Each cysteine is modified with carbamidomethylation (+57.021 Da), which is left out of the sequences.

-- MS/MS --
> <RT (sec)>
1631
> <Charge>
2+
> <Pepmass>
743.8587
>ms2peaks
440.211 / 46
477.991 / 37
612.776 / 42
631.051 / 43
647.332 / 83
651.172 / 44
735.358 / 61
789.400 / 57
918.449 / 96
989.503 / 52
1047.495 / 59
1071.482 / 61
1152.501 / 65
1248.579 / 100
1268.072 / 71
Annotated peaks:
y7	647.33
y9 +AA	789.40
y10 +E	918.45
y11 +E	1047.50
b4	440.21
Potential peptides:
#1 (pyro)-QKAEEEAAGSADGLK, probability 90%
PTMs: cyclisation to pyroglutamate on the N-terminus; Chemical formula: C61H99N17O26; Theoretical neutral mass: 1485.6947 Da; Mass error: +5.5 ppm; Matched intensity: 37%; Bond coverage: 4 of 14; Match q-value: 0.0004; Neutral mass: 1485.703 Da

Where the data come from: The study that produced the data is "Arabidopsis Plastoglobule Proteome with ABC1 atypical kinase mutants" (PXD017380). Biological source: Arabidopsis thaliana. Experimental condition: strain: Col-0; time: 2.5 weeks growth; medium: soil, 16 hour photoperiod. Cleavage enzyme: trypsin. Mass spectrometer used: Q Exactive.